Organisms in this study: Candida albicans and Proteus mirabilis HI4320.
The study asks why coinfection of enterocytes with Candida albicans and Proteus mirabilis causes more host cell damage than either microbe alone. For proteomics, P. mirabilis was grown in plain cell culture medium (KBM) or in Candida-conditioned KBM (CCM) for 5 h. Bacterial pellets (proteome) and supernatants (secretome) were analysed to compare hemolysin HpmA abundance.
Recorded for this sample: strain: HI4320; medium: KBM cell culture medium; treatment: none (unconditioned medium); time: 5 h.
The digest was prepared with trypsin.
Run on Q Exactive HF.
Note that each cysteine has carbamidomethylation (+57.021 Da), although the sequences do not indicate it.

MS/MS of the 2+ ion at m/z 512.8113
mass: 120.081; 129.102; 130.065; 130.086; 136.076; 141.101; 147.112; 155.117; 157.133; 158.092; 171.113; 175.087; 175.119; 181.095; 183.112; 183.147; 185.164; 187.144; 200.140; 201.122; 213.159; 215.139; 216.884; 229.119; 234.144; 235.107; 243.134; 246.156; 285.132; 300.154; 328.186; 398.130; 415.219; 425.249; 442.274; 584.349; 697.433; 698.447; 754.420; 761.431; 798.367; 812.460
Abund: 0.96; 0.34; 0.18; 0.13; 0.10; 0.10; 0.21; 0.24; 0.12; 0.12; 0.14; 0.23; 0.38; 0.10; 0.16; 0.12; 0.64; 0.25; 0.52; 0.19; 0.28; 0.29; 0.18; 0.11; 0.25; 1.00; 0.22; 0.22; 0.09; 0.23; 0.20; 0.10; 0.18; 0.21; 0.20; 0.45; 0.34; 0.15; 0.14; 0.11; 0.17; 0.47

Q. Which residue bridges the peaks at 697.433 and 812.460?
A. Peak-to-peak difference 115.027; matches aspartate (D), residue mass 115.027.

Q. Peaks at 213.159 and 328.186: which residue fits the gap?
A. The two peaks differ by 115.027; this matches aspartate (D), residue mass 115.027.

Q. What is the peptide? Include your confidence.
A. VLDLAAPIGR
Posterior probability: 0.99

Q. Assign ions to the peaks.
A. 158.09 y_1-NH3+, 175.12 y_1+, 185.16 a_2+, 213.16 b_2+, 300.15 internal DLA, 328.19 b_3+, 425.25 y_4-NH3+, 442.27 y_4+, 584.35 y_6+, 697.43 y_7+, 812.46 y_8+

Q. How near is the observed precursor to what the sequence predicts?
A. By calculation the m/z is 512.8111, which means an error of +0.4 ppm.

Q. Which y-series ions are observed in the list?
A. y1, y4, y6, y7 and y8.

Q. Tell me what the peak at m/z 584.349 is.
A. m/z 584.349 is due to y_6+, that is, the last 6 residues (AAPIGR), charge 1+.

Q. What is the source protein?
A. Transcription termination factor Rho (rho, B4F1V5, Proteus mirabilis), residues 161 to 170.